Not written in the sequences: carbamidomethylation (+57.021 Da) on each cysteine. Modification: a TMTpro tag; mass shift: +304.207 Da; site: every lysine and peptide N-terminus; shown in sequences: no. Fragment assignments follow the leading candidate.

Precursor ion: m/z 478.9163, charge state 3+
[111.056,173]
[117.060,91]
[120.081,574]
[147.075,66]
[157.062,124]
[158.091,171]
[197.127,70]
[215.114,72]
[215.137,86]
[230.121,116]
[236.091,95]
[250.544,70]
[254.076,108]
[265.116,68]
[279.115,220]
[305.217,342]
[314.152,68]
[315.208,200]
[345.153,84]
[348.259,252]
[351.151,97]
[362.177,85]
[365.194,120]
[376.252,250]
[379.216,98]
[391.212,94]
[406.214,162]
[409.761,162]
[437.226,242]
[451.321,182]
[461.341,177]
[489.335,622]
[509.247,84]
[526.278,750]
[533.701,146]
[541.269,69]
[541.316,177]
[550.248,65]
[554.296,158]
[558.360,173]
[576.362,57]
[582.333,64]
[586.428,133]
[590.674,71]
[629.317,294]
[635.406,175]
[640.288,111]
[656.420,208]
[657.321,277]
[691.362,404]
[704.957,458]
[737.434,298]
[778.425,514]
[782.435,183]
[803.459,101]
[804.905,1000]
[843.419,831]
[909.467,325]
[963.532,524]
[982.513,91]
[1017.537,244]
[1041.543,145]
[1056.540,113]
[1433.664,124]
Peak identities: 526.278 (y4), 657.321 (y5), 376.252 (b1), 489.335 (b2), 576.362 (b3), 778.425 (b5), 909.467 (b6), 1056.540 (b7), 158.091 (y1-NH3), 215.114 (y2-NH3), 362.177 (y3-NH3), 509.247 (y4-NH3), 640.288 (y5-NH3), 558.360 (b3-H2O), 348.259 (a1), 461.341 (a2), 120.081 (Imm-F), 305.217 (cleaved tag)
Interpretation: AISSDMFFGR 99%
Precursor mass error: -1.9 ppm
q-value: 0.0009
Neutral mass: 1433.727 Da
Order not shown by the fragments: S4-D5, F8-R10

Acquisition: The analysed material came from Homo sapiens. Sample conditions: run type: fraction series; material: spinal cord tissue; extract: high-pH reversed-phase peptide fraction; fraction: 05. Proteolysis: trypsin. Instrument and fragmentation method: Orbitrap Astral, HCD.